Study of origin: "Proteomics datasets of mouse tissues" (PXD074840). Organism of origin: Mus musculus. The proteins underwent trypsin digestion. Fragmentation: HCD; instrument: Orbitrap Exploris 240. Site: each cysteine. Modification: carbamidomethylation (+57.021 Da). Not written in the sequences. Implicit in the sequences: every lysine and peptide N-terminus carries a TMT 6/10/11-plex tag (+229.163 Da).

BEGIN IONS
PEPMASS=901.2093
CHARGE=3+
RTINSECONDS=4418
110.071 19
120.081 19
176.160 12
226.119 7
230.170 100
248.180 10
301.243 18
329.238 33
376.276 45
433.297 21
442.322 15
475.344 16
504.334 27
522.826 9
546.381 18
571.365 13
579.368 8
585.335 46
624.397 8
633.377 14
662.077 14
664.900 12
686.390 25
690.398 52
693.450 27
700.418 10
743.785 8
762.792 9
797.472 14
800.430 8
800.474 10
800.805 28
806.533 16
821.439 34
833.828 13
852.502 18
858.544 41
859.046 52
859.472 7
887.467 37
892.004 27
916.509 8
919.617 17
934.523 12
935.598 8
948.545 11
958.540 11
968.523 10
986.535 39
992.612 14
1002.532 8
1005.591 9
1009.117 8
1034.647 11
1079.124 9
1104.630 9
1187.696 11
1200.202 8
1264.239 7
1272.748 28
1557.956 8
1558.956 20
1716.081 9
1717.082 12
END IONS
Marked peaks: 376.28 -> y1 +K; 475.34 -> y2 +V; 546.38 -> y3 +A; 693.45 -> y4 +F; 806.53 -> y5 +I; 919.62 -> y6 +I; 1034.65 -> y7 +D; 1716.08 -> y11; 858.54 -> y11^2; 329.24 -> b1 +V; 442.32 -> b2 +L; 571.37 -> b3 +E; 686.39 -> b4 +D; 800.43 -> b5 +N; 887.47 -> b6 +S; 986.54 -> b7 +V; 892.00 -> b12^2; 948.55 -> b13^2 +I; 968.52 -> b7-H2O; 301.24 -> a1; 859.47 -> a6; 958.54 -> a7; 700.42 -> internal QVKD; 797.47 -> internal PQVKD; 120.08 -> F immonium; 230.17 -> whole tag; 859.05 -> y11^2 iso1; 1717.08 -> y11 iso1
Sequence: VLEDNSVPQVKDIIFAVK
ID confidence: very high, 99%
Lower-ranked matches: -
Mods: only the fixed ones
Theoretical neutral mass: 2700.6034 Da
Precursor mass error: +1.0 ppm
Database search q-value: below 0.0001
Order taken from the database: P8-K11